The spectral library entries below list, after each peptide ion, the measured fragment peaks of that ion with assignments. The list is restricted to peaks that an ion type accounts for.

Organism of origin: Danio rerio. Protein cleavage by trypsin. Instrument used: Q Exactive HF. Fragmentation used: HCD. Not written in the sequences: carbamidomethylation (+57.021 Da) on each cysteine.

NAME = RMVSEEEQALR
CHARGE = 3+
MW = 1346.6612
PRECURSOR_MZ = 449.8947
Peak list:
732.332=720 b6
616.342=339 y5
603.293=1000 b5
598.331=196 y5-18
487.300=861 y4
474.252=391 b4
456.238=355 b4-18
387.218=489 b3
359.238=573 y3
288.203=275 y2
175.119=951 y1
Assignment confidence: 99%

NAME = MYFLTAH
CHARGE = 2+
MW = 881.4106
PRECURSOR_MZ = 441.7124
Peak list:
751.376=158 y6
588.311=325 y5
328.164=173 y3
295.113=143 b2
267.117=1000 a2
227.115=295 y2
156.077=666 y1
Assignment confidence: 98%

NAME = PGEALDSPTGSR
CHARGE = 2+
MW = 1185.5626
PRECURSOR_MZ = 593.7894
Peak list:
1089.524=554 y11
903.453=415 y9
832.414=610 y8
719.329=869 y7
604.310=1000 y6
583.273=261 b6
517.276=203 y5
355.162=616 b4
284.125=482 b3
155.082=384 b2
Assignment confidence: 99%

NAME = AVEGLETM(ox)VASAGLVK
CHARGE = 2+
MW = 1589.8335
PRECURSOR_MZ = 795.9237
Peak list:
1291.713=418 y13
1121.580=1000 y11
1057.591=461 y11-64
992.539=869 y10
928.544=460 y10-64
760.392=747 y15^2
744.465=467 y8
700.337=286 b7
645.389=967 y7
574.362=470 y6
416.287=295 y4
300.154=379 b3
171.113=979 b2
147.113=375 y1
143.118=549 a2
Assignment confidence: 99%

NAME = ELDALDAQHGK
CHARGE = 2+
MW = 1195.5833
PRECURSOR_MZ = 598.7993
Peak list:
954.465=646 y9
768.396=557 y7
655.319=1000 y6
589.786=214 precursor-18^2
540.290=529 y5
420.220=262 y8^2
411.189=410 b4-18
341.193=318 y3
340.151=436 b3-18
225.125=325 b2-18
215.140=676 a2
185.129=176 internal-AL
157.134=249 internal-AL-28
147.113=176 y1
Assignment confidence: 99%